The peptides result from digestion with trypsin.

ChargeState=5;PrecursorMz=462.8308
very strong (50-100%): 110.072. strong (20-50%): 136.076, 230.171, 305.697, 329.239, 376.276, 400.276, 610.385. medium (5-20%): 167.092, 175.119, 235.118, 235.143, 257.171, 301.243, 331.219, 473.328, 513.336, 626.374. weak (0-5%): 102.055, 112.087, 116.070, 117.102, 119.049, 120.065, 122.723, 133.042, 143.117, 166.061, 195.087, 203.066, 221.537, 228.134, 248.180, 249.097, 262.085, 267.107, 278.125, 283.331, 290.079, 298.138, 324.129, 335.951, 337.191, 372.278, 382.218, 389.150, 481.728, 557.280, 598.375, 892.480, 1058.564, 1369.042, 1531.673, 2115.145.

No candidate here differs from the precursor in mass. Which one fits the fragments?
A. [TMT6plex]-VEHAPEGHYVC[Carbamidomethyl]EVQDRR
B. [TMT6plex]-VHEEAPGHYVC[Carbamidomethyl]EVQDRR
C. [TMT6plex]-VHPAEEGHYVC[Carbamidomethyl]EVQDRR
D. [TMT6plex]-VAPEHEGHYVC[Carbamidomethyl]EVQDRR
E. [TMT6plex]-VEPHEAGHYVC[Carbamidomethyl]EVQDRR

The answer is D. The counts of b and y ions that match are 7 for A, 6 for B, 7 for C, 9 for D and 6 for E.

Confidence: 0.99
Annotation: 102.055 is imm. E, 110.072 is imm. H, 112.087 is imm. R-NH3, 133.042 is imm. C(cam), 136.076 is imm. Y, 167.092 is internal GH-CO, 175.119 is y(1)+, 195.087 is internal GH, 228.134 is internal VQ, 230.171 is cleaved tag, 249.097 is internal EH-H2O, 262.085 is internal C[Carbamidomethyl]E-CO, 267.107 is internal EH, 290.079 is internal C[Carbamidomethyl]E, 298.138 is internal APE, 301.243 is a(1)+, 324.129 is internal HEG, 329.239 is b(1)+, 331.219 is y(2)+, 337.191 is y(5)++, 372.278 is a(2)+, 382.218 is b(5)++, 389.150 is internal VC[Carbamidomethyl]E, 400.276 is b(2)+, 481.728 is y(7)++, 557.280 is y(4)-NH3+, 598.375 is a(4)+, 626.374 is b(4)+, 892.480 is b(6)+